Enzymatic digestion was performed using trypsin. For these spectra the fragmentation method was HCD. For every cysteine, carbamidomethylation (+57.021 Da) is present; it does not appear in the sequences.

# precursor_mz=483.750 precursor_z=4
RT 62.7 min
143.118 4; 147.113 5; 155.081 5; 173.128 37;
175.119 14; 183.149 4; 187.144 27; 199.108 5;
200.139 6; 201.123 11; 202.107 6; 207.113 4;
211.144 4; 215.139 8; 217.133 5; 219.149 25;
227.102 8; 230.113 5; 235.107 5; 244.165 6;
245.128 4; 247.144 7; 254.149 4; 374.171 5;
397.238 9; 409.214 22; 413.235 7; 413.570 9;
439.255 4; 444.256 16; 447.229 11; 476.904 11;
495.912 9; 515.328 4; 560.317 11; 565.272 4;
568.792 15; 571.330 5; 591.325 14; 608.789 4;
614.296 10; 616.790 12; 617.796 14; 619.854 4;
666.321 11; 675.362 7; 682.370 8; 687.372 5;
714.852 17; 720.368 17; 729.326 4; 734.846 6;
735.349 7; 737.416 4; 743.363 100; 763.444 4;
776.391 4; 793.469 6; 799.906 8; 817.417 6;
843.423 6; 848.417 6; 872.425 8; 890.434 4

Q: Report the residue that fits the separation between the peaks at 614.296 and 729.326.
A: Difference 115.030, in line with aspartate (D) (residue mass 115.027).

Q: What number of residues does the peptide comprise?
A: 17 residues long.

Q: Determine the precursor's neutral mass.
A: By the relation M = (m/z − 1.00728) × 4, M is 1930.971 Da.

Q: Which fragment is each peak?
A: 175.119 (y1); 207.113 (y3++); 614.296 (y5); 729.326 (y6); 616.790 (y10++); 666.321 (y11++); 714.852 (y12++); 476.904 (y12+++); 743.363 (y13++); 495.912 (y13+++); 799.906 (y14++); 843.423 (y15++); 247.144 (b2); 734.846 (y13-NH3++); 219.149 (a2); 254.149 (internal GPV); 735.349 (y13-NH3++ 13C)

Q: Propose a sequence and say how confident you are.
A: VFSIGPVFRAEDSNTHR (0.99)

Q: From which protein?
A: Aspartate--tRNA ligase, cytoplasmic (DARS1, P14868), residues 265 to 281.